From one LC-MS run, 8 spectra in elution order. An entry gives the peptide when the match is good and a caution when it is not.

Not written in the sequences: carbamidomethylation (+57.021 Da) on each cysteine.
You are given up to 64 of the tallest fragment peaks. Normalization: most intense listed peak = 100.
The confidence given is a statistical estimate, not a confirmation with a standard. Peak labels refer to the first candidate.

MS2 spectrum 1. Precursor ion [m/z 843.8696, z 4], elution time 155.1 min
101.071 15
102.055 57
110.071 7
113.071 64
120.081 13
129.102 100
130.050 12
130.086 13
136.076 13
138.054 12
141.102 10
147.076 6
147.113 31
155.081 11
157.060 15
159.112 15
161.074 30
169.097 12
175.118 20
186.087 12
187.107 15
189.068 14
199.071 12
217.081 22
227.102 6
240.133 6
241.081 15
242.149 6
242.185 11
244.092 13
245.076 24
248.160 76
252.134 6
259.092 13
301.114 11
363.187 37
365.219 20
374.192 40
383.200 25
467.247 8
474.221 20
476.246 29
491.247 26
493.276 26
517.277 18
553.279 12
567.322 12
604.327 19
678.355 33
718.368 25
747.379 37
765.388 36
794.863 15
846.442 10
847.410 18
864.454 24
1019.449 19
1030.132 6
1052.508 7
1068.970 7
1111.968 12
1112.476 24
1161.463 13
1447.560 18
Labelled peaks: {"y(1)+ +K": 147.113, "y(2)+ +T": 248.160, "y(3)+ +D": 363.187, "y(4)+ +Q": 491.247, "y(5)+ +L": 604.327, "y(6)+ +N": 718.368, "y(7)+ +E": 847.410, "y(9)+ +GD": 1019.449, "b(2)+ +GM": 189.068, "b(6)+": 553.279, "b(11)+": 1052.508, "y(1)-H2O+": 129.102, "y(1)-NH3+": 130.086, "y(4)-NH3+": 474.221, "y(13)-H3PO4+": 1447.560, "y(21)-H3PO4++": 1111.968, "a(2)+": 161.074, "int PPG": 252.134, "int PPGL": 365.219, "int PPGLQ": 493.276, "Imm-Q": 101.071, "Imm-E": 102.055, "y(21)-H3PO4++ M+1": 1112.476}
Likeliest peptide: GMPPGLQGQSVSSGSSEIKS[Phospho]DDEGDENLQDTK
Posterior probability: 30%
Close rivals: GMPPGLQGQSVSSGS[Phospho]SEIKSDDEGDENLQDTK 15%; GMPPGLQGQSVSS[Phospho]GSSEIKSDDEGDENLQDTK 15%; GMPPGLQGQSVSSGSS[Phospho]EIKSDDEGDENLQDTK 15%; other 25%

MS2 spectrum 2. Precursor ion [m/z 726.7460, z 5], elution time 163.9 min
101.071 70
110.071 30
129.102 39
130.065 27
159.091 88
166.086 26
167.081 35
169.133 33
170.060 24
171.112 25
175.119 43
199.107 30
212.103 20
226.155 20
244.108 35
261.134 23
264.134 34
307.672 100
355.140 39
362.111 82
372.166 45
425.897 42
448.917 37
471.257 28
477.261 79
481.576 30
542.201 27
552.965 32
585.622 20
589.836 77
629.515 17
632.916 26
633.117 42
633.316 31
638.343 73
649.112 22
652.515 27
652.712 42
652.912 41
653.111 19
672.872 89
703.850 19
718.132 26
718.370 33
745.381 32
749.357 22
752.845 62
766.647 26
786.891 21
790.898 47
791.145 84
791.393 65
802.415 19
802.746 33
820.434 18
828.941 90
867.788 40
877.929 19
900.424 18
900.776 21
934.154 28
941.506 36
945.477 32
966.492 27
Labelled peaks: {"y(1)+ +R": 175.119, "y(5)++": 307.672, "y(8)++ +PLE": 477.261, "y(10)++ +PK": 589.836, "y(12)+++ +PS[Phospho]": 481.576, "y(15)++ +PNT": 877.929, "y(15)+++": 585.622, "y(29)^5": 652.515, "b(2)+ +WG": 244.108, "b(3)+ +Q": 372.166, "y(12)-H3PO4++": 672.872, "y(15)-H3PO4++": 828.941, "b(3)-NH3+": 355.140, "int PPS[Phospho]": 362.111, "Imm-Q": 101.071, "Imm-W": 159.091, "y(29)^5 M+1": 652.712, "y(29)^5 M+2": 652.912, "y(29)^5 M+3": 653.111}
Likeliest peptide: WGQPPS[Phospho]PTPVPRPPDADPNTPS[Phospho]PKPLEGRPER
Posterior probability: 55%
Close rivals: WGQPPSPT[Phospho]PVPRPPDADPNTPS[Phospho]PKPLEGRPER 30%; other 15%

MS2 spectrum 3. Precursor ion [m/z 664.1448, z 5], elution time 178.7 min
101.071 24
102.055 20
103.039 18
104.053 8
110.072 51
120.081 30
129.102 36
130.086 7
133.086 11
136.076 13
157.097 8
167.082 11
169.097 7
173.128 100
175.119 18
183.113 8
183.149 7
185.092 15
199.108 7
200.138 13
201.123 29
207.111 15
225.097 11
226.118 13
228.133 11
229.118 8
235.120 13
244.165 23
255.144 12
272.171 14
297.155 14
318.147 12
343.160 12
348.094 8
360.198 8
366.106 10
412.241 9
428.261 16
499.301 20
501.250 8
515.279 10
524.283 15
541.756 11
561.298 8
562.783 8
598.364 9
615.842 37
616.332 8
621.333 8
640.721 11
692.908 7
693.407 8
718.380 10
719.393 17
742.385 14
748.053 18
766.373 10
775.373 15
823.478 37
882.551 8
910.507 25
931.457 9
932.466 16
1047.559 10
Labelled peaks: {"y(1)+ +R": 175.119, "y(2)+ +P": 272.171, "y(4)+ +GV": 428.261, "y(5)+ +A": 499.301, "y(6)+ +V": 598.364, "y(8)+ +PQ": 823.478, "y(8)++": 412.241, "y(9)+ +S": 910.507, "y(10)+ +H": 1047.559, "y(10)++": 524.283, "y(21)+++": 748.053, "b(2)+ +TV": 201.123, "y(2)-NH3+": 255.144, "y(10)-H2O++": 515.279, "b(2)-H2O+": 183.113, "a(2)+": 173.128, "int GV-CO": 129.102, "int GV": 157.097, "int PS-H2O": 167.082, "int PS": 185.092, "int PT": 199.108, "int QV-CO": 200.138, "int HS": 225.097, "int PQ": 226.118, "int QV": 228.133, "int PH": 235.120, "int PST[Phospho]-H2O": 348.094, "int PST[Phospho]": 366.106, "Imm-Q": 101.071, "Imm-E": 102.055, "Imm-H": 110.072, "Imm-F": 120.081}
Likeliest peptide: TVPST[Phospho]PTLVVPHRTDGFAEAIHSPQVAGVPR
Posterior probability: 55%
Close rivals: TVPS[Phospho]TPTLVVPHRTDGFAEAIHSPQVAGVPR 15%; TVPSTPT[Phospho]LVVPHRTDGFAEAIHSPQVAGVPR 10%; other 20%

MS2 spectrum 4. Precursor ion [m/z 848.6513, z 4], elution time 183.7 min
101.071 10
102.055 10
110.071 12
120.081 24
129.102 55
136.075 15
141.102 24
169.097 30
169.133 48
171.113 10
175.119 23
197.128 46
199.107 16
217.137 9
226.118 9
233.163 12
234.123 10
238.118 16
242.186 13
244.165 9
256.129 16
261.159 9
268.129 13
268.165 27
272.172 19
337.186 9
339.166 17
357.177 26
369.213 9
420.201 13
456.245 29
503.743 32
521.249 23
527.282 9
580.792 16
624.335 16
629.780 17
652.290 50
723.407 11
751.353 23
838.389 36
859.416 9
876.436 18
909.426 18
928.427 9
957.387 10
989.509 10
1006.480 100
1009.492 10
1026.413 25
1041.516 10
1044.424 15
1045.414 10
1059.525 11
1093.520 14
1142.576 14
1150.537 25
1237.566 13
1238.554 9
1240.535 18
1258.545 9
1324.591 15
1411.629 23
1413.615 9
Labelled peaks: {"y(1)+ +R": 175.119, "y(3)+ +NM": 420.201, "y(4)+ +T": 521.249, "y(5)+ +M": 652.290, "y(6)+ +V": 751.353, "y(7)+ +S": 838.389, "y(8)+ +A": 909.426, "y(9)+ +P": 1006.480, "y(9)++": 503.743, "y(10)+ +S": 1093.520, "y(11)+ +G": 1150.537, "y(12)+ +S": 1237.566, "y(13)+ +S": 1324.591, "y(14)+ +S": 1411.629, "b(2)+ +KL": 242.186, "b(9)+": 957.387, "b(10)+ +S": 1044.424, "b(12)+ +IT": 1258.545, "b(12)++": 629.780, "b(9)-H3PO4+": 859.416, "b(10)-H2O+": 1026.413, "b(11)-H3PO4+": 1059.525, "b(12)-H2O+": 1240.535, "b(12)-H3PO4++": 580.792, "int AP-CO": 141.102, "int AP": 169.097, "int PV-CO": 169.133, "int VA": 171.113, "int PV": 197.128, "int TP": 199.107, "int SPA-H2O": 238.118, "int SPA": 256.129, "int PVA": 268.165, "int APTS": 357.177, "int TPVA": 369.213, "int PTSAV": 456.245}
Likeliest peptide: KLS[Phospho]TTGSSDSITPVAPTSAVSSSGSPASVMTNMR
Posterior probability: 35%
Close rivals: KLSTTGS[Phospho]SDSITPVAPTSAVSSSGSPASVMTNMR 25%; KLST[Phospho]TGSSDSITPVAPTSAVSSSGSPASVMTNMR 15%; KLSTT[Phospho]GSSDSITPVAPTSAVSSSGSPASVMTNMR 15%; other 10%

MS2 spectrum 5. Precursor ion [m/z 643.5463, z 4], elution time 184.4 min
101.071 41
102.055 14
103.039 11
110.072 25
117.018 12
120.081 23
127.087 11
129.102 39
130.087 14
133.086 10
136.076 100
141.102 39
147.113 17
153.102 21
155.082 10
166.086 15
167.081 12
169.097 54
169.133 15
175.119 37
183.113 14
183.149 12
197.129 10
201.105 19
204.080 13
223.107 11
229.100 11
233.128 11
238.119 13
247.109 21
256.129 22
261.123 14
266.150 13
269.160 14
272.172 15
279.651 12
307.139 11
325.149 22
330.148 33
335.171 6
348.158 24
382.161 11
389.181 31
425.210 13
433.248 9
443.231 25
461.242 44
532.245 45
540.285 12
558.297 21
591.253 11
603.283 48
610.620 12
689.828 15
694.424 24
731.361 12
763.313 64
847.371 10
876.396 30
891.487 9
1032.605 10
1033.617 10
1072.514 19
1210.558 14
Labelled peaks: {"y(1)+ +R": 175.119, "y(4)++ +GQD": 238.119, "y(5)+ +G": 532.245, "y(6)+ +A": 603.283, "y(7)+ +C": 763.313, "y(7)++": 382.161, "y(8)+ +I": 876.396, "y(10)+ +PV": 1072.514, "b(2)+ +VM[Oxidation]": 247.109, "b(3)+ +T": 348.158, "b(4)+ +I": 461.242, "b(5)+ +P": 558.297, "b(2)-CH4SO+": 183.113, "b(2)-H2O+": 229.100, "b(3)-H2O+": 330.148, "b(4)-H2O+": 443.231, "b(5)-H2O+": 540.285, "a(4)+": 433.248, "int PA-CO": 141.102, "int PA": 169.097, "int PV-CO": 169.133, "int PV": 197.129, "int PY-CO": 233.128, "int PAS": 256.129, "int PY": 261.123, "int PYQ": 389.181, "Imm-Q": 101.071, "Imm-Y": 136.076}
Likeliest peptide: VM[Oxidation]TIPYQPMPASS[Phospho]PVICAGGQDR
Posterior probability: 65%
Close rivals: VM[Oxidation]TIPYQPMPAS[Phospho]SPVICAGGQDR 20%

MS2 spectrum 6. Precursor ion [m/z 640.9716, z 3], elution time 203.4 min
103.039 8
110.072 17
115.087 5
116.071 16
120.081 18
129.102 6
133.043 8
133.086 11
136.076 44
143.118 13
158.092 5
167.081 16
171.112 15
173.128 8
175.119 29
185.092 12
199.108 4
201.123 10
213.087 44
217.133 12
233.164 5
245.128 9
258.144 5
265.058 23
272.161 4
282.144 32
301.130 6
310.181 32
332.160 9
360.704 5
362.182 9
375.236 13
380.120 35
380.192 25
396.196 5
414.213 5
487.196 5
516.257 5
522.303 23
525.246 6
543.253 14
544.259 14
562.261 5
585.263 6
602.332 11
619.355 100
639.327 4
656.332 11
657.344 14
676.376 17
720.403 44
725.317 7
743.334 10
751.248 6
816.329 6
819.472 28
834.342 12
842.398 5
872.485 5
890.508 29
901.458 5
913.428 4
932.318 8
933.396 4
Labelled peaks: {"y(1)+ +R": 175.119, "y(3)+ +SL": 375.236, "y(4)+ +F": 522.303, "y(5)+ +P": 619.355, "y(5)++": 310.181, "y(6)+ +T": 720.403, "y(6)++": 360.704, "y(7)+ +V": 819.472, "y(8)+ +A": 890.508, "b(3)+ +SGL": 258.144, "b(8)+": 932.318, "y(1)-NH3+": 158.092, "y(5)-NH3+": 602.332, "b(5)-H3PO4+": 487.196, "b(7)-H2O+": 751.248, "b(8)-H3PO4+": 834.342, "int GL-CO": 143.118, "int PS-H2O": 167.081, "int GL": 171.112, "int VT-CO": 173.128, "int PS": 185.092, "int TP": 199.108, "int VT": 201.123, "int PF-CO": 217.133, "int PF": 245.128, "int S[Phospho]P": 265.058, "int AVT": 272.161, "int PFS": 332.160, "Imm-F": 120.081, "Imm-C(cam)": 133.043, "Imm-Y": 136.076}
Likeliest peptide: SGLCS[Phospho]PSYVAVTPFSLR
Posterior probability: 90%
Close rivals: SGLCSPS[Phospho]YVAVTPFSLR 5%
Intensity explained: 60%

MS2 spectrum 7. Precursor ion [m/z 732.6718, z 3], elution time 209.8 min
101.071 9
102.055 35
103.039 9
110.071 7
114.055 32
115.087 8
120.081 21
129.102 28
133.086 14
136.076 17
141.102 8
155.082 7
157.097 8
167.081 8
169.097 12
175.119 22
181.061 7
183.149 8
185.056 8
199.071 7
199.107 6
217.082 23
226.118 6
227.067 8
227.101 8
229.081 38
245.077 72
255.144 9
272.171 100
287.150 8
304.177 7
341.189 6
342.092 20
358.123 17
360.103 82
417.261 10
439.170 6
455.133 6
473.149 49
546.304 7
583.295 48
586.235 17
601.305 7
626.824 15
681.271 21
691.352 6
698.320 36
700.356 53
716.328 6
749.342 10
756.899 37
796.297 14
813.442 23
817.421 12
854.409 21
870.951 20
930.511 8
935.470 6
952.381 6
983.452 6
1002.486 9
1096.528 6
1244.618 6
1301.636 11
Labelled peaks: {"y(1)+ +R": 175.119, "y(2)+ +P": 272.171, "y(3)+ +S[Phospho]": 439.170, "y(6)+ +GGQ": 681.271, "y(7)+ +D": 796.297, "y(9)+ +GV": 952.381, "y(13)++": 749.342, "b(1)+ +[Acetyl]-A": 114.055, "b(2)+ +D": 229.081, "b(3)+ +E": 358.123, "b(4)+ +D": 473.149, "b(5)+ +L": 586.235, "b(8)+ +IFR": 1002.486, "b(10)+ +LE": 1244.618, "b(11)+ +G": 1301.636, "y(2)-NH3+": 255.144, "y(3)-H3PO4+": 341.189, "y(6)-H3PO4+": 583.295, "y(7)-H3PO4+": 698.320, "y(9)-H3PO4+": 854.409, "y(10)-H3PO4+": 983.452, "y(11)-H3PO4+": 1096.528, "y(12)-H3PO4++": 626.824, "y(13)-H3PO4++": 700.356, "y(14)-H3PO4++": 756.899, "y(15)-H3PO4++": 813.442, "y(16)-H3PO4++": 870.951, "y(17)-H3PO4++": 935.470, "int GV-CO": 129.102, "int GV": 157.097, "int DE-CO": 217.082, "int DE-H2O": 227.067, "int DE": 245.077, "int FR": 304.177, "int DED-H2O": 342.092, "int DED": 360.103, "int IFR": 417.261, "int FRLE": 546.304, "Imm-Q": 101.071, "Imm-E": 102.055, "Imm-F": 120.081}
Likeliest peptide: [Acetyl]-ADEDLIFRLEGVDGGQS[Phospho]PR
Posterior probability: 99%
Intensity explained: 83%

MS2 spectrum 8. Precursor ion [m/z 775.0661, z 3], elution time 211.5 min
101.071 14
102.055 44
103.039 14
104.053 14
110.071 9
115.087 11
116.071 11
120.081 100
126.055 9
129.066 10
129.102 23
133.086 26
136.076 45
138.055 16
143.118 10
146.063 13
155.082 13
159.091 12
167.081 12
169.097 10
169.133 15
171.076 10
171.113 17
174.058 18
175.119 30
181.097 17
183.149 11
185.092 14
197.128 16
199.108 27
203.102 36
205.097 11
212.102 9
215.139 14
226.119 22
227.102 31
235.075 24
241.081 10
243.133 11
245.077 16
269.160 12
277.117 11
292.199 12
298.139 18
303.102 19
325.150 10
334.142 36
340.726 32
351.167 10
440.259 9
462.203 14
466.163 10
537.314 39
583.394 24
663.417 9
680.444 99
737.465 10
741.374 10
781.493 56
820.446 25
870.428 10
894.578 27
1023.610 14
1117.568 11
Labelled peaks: {"y(1)+ +R": 175.119, "y(5)+": 583.394, "y(5)++": 292.199, "y(6)+ +P": 680.444, "y(6)++": 340.726, "y(7)+ +T": 781.493, "y(8)+ +I": 894.578, "y(9)+ +E": 1023.610, "b(2)+ +M[Oxidation]S": 235.075, "b(3)+ +V": 334.142, "b(4)+ +Q": 462.203, "y(6)-NH3+": 663.417, "b(2)-CH4SO+": 171.076, "Imm-Q": 101.071, "Imm-E": 102.055, "Imm-M": 104.053, "Imm-F": 120.081}
Likeliest peptide: M[Oxidation]SVQPTVS[Phospho]LGGFEITPPVVLR
Posterior probability: 70%
Close rivals: M[Oxidation]SVQPT[Phospho]VSLGGFEITPPVVLR 20%

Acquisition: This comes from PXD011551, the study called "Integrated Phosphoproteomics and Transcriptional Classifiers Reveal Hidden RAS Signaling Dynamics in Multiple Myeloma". This one is from Homo sapiens. Phosphoproteomics of human multiple myeloma cell lines to study RAS-related signaling. Here two lines, MM.1S and AMO-1, are profiled in three biological replicates each, label-free. Recorded for this sample: health: multiple myeloma; strain: AMO-1; extract: phosphopeptide enrichment (Fe3+-IMAC). Proteolysis was carried out with trypsin. Spectra were recorded on Q Exactive Plus using HCD fragmentation.